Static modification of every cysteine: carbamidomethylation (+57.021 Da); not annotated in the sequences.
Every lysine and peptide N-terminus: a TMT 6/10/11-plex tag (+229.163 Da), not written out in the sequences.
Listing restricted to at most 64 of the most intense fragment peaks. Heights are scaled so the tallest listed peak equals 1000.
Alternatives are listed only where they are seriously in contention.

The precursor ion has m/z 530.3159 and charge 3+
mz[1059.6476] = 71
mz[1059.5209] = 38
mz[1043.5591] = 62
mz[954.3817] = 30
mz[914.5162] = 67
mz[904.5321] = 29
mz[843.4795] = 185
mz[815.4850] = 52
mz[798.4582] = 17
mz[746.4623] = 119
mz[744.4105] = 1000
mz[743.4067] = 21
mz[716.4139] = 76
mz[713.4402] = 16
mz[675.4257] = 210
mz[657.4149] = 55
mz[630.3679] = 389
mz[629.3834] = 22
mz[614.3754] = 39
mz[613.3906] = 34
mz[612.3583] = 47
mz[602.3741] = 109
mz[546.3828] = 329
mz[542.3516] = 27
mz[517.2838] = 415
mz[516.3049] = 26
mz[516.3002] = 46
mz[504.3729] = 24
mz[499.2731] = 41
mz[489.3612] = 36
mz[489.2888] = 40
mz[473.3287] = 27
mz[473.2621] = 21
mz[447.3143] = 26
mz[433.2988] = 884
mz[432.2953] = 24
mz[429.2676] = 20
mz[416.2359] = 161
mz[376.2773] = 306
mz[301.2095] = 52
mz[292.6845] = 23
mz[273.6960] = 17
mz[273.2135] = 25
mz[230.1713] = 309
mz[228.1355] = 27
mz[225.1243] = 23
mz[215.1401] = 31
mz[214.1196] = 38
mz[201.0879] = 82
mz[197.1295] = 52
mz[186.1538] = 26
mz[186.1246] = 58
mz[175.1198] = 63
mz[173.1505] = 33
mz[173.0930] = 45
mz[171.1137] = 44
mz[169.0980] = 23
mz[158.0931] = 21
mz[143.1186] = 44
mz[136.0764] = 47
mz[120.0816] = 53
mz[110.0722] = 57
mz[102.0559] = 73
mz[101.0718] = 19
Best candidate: ADTINVAELGK [99%]
Mods: only the fixed ones
Molecular formula: C64[13C]8H123N15[15N]2O22
Theoretical neutral mass: 1587.9238 Da
Intensity explained: 85%
Backbone bonds with an ion: 10 of 10
Protein match: ABC-type transporter, periplasmic component: FeTfamily (H16_A0759, Q0KDL4)
Residues: 320-330
Species: Cupriavidus necator
Neutral mass: 1587.926 Da
Residues the ladder does not order: none
Identified fragments: 744.41 [b5], 433.30 [y2], 517.28 [b3], 630.37 [b4], 546.38 [y3], 230.17 [cleaved tag], 376.28 [y1], 675.43 [y4], 843.48 [b6], 416.24 [b2], 746.46 [y5], 602.37 [a4], 201.09 [internal AE], 716.41 [a5], 102.06 [immonium E], 914.52 [b7], 1043.56 [b8], 186.12 [internal NV-CO], 657.41 [y4-H2O], 815.49 [a6], 301.21 [b1], 197.13 [internal TI-H2O], 612.36 [b4-H2O], 173.09 [internal AE-CO], 171.11 [internal VA], 143.12 [internal VA-CO], 499.27 [b3-H2O], 489.29 [a3], 214.12 [internal NV], 215.14 [internal TI], 228.14 [internal IN], 273.21 [a1], 273.70 [y3++]

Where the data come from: Species sampled: Cupriavidus necator H16. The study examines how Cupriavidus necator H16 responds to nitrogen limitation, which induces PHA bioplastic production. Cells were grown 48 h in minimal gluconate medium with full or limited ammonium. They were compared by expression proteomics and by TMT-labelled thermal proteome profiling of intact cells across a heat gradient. Experimental condition: strain: H16; material: cells. Digested with trypsin. Spectra from Q Exactive. The peak lists were processed by MaxQuant, which moves fragments of known charge to their 1+ m/z.